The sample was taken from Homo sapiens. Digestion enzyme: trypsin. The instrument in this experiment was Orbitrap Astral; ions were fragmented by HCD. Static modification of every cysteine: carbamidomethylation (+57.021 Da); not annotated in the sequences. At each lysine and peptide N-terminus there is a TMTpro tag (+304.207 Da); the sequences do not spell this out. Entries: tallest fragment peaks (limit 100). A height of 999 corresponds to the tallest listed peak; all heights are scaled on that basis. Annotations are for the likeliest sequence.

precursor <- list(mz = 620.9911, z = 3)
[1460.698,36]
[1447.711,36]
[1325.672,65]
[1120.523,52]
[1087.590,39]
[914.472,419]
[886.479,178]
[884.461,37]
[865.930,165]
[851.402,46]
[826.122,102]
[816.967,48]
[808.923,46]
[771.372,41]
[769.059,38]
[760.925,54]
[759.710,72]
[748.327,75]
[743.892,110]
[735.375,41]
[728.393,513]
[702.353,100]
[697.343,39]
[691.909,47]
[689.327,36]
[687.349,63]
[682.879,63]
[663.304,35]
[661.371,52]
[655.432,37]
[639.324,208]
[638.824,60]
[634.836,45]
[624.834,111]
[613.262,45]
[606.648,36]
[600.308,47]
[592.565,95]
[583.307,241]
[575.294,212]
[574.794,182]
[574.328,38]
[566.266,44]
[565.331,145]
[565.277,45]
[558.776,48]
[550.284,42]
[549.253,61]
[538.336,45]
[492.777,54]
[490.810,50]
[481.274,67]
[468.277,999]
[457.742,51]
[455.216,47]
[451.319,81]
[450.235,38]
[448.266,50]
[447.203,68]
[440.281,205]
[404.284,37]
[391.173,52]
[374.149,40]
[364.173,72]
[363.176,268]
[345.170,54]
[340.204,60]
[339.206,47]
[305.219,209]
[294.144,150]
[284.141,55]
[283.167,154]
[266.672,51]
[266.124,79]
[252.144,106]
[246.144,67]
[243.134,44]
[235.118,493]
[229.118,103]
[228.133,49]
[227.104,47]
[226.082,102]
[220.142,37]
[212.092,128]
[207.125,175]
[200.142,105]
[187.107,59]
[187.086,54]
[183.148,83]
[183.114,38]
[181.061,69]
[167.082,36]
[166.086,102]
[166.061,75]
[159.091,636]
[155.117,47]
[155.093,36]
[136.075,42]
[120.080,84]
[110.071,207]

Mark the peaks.
468.277 -> b1, 159.091 -> imm W, 728.393 -> b3, 914.472 -> b4, 363.176 -> int. PHQ, 575.294 -> b6^2 13C, 110.071 -> imm H, 440.281 -> a1, 574.794 -> b6^2, 886.479 -> a4, 565.331 -> b2, 743.892 -> b9^2, 229.118 -> y2-NH3, 702.353 -> int. PHQPIE, 447.203 -> int. PYW, 246.144 -> y2, 687.349 -> b8^2, 549.253 -> int. WPHQ, 638.824 -> b7^2, 228.133 -> y2-H2O, 558.776 -> y9-NH3^2, 136.075 -> imm Y, 735.375 -> b9-NH3^2, 697.343 -> y11^2

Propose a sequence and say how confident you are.
YPYWPHQPIENL
Estimated confidence: almost certain

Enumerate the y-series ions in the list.
y2 and y11.

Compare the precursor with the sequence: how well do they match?
The calculated value is m/z 620.9916, and the resulting error is -0.9 ppm.

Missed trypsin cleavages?
No.

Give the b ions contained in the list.
b1, b2, b3, b4, b6, b7, b8 and b9.